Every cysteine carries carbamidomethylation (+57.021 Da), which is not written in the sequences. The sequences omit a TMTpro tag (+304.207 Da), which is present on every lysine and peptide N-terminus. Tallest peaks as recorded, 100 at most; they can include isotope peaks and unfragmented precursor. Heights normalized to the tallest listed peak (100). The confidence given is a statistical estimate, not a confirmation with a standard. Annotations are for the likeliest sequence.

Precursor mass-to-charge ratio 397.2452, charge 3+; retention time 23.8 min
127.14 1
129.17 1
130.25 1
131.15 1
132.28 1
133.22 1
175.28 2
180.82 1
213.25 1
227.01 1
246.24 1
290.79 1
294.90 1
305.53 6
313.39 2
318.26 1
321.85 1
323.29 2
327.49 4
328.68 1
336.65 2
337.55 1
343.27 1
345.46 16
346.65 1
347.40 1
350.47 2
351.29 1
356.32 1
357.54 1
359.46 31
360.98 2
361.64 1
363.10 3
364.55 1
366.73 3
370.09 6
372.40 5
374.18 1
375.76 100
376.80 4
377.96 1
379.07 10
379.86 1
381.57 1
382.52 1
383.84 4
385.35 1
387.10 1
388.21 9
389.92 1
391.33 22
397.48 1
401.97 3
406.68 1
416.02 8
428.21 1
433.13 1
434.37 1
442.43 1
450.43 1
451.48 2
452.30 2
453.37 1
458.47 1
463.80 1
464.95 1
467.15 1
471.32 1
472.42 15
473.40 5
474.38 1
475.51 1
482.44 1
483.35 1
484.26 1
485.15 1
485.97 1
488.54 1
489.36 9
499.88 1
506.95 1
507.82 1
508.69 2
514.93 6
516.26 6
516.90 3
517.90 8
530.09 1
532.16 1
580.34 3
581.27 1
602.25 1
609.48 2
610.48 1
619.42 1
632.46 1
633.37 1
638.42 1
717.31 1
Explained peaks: 359.46 = y3 or b4++, 391.33 = prec-H2O+++
Sequences that fit:
#1 AVLENALR: 0.55
#2 GRRGGGGLR: 0.10
#3 another sequence or form: 0.35
Different peptides fit this precursor.

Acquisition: Sample: Homo sapiens. The sample: material: cultured cells; health: pancreatic ductal adenocarcinoma (KRAS mutant); extract: total peptides (global proteome); multiplexed conditions: SCH772984 1 uM vs vehicle (DMSO), 1 h and 24 h; fraction: 15. Protease for the digest: trypsin. Instrument: Orbitrap Fusion Lumos; fragmentation: CID. Fragments were measured at unit resolution, so match them within 0.5 m/z.